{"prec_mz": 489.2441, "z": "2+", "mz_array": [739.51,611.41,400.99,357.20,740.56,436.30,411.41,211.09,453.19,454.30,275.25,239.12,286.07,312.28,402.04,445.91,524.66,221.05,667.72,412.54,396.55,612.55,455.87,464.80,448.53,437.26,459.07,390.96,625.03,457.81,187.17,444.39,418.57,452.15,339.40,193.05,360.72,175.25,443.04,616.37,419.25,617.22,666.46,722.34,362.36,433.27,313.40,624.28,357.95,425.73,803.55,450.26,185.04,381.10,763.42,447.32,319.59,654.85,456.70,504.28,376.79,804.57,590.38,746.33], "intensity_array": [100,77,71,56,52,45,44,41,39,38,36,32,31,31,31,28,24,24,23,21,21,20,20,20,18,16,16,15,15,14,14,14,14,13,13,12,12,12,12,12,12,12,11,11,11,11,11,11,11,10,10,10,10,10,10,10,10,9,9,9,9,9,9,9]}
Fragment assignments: 175.25 y1 | 312.28 y2 | 611.41 y4 | 739.51 y5 | 239.12 b2 | 666.46 b5 | 803.55 b6 | 221.05 b2-H2O | 211.09 a2 | 612.55 y4 13C | 740.56 y5 13C
Peptide call: AS[+79.9663]KWLHR - 0.95
Elemental formula: C41H65N14O12P; Theoretical neutral mass: 976.4644 Da; Precursor error: +9.4 ppm; Explained intensity: 30%; Backbone bonds with an ion: 4 of 6; Precursor neutral mass: 976.474 Da; Residues the ladder does not order: A1-S2, W4-L5

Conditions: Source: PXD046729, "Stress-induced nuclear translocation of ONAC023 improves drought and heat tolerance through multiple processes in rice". Derived from Oryza sativa. Conditions of this sample: strain: Zhonghua 11 (japonica); material: seedlings; extract: anti-FLAG immunoprecipitation, in-gel trypsin digest. The experiment used LTQ Orbitrap Velos as its mass spectrometer. Fragments were measured at unit resolution, so match them within 0.5 m/z.